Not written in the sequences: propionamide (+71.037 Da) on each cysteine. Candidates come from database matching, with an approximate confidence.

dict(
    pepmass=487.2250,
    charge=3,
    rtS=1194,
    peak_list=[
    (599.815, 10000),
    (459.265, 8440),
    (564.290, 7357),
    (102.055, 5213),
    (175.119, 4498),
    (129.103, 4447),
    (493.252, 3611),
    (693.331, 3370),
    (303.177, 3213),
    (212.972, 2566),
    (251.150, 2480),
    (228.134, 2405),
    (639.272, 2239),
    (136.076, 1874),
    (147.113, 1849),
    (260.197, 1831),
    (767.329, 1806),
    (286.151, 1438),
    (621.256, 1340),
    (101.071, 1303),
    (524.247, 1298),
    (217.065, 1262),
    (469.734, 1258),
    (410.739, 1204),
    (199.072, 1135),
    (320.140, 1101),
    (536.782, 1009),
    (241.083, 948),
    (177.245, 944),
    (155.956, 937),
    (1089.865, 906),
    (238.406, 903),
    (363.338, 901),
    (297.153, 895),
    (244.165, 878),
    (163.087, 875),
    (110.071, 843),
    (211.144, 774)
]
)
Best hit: LHGSEDQEAW(kyn)QR
Confidence in the match: fairly confident
Chemical formula: C60H90N20O23
Cleavages seen: 8 of 11
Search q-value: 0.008
From protein: Cytosol aminopeptidase (LAP3, P00727)
Residues: 177-188
Species: Bos taurus
Neutral mass: 1458.653 Da
Annotation: 101.071 immonium Q; 102.055 immonium E; 110.071 immonium H; 175.119 y1; 251.150 b2; 286.151 y2-NH3; 303.177 y2; 320.140 b6++; 493.252 y3; 524.247 b5; 564.290 y4; 639.272 b6; 693.331 y5; 767.329 b7

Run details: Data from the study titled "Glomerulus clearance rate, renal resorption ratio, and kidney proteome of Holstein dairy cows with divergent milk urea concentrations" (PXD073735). The analysed material came from Bos taurus. Proteins were digested with trypsin. Instrument | Q Exactive HF.